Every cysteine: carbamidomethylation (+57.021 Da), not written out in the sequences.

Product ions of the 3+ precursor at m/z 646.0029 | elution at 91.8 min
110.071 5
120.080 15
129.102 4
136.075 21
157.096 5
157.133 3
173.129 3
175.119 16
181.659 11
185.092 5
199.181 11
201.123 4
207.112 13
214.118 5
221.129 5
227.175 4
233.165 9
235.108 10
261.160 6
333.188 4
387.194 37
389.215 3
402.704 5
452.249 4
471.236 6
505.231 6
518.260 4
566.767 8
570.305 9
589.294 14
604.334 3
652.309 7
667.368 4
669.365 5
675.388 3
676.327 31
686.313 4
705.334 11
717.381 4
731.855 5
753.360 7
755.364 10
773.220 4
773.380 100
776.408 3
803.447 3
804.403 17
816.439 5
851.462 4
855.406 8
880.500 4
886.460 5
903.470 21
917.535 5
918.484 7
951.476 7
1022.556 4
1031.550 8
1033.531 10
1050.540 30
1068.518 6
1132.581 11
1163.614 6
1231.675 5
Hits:
#1 YAVAYHVVFIPSAEVDR (99%)
Modified residues: none
Formula: C91H134N22O25
Bonds covered: 11 of 16
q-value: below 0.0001
Peaks accounted for: 110.071 immonium H, 120.080 immonium F, 136.075 immonium Y, 157.096 internal PS-28, 175.119 y1, 185.092 internal PS, 207.112 a2, 233.165 internal FI-28, 235.108 b2, 261.160 internal FI, 387.194 y7^2, 389.215 y3, 402.704 b7^2, 471.236 internal VAYH, 518.260 y4, 589.294 y5, 676.327 y6, 705.334 b6, 755.364 y7-18, 773.380 y7, 776.408 a7, 804.403 b7, 851.462 y15^2, 886.460 y8, 903.470 b8, 1033.531 y9, 1050.540 b9, 1163.614 b10, 1231.675 y11

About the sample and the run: The sample derives from Mycobacterium tuberculosis H37Rv. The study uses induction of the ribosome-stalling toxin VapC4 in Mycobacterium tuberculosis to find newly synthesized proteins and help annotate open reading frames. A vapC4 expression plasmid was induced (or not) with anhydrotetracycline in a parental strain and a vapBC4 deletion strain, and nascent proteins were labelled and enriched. For digestion, trypsin was used. Spectrometer: Orbitrap Eclipse.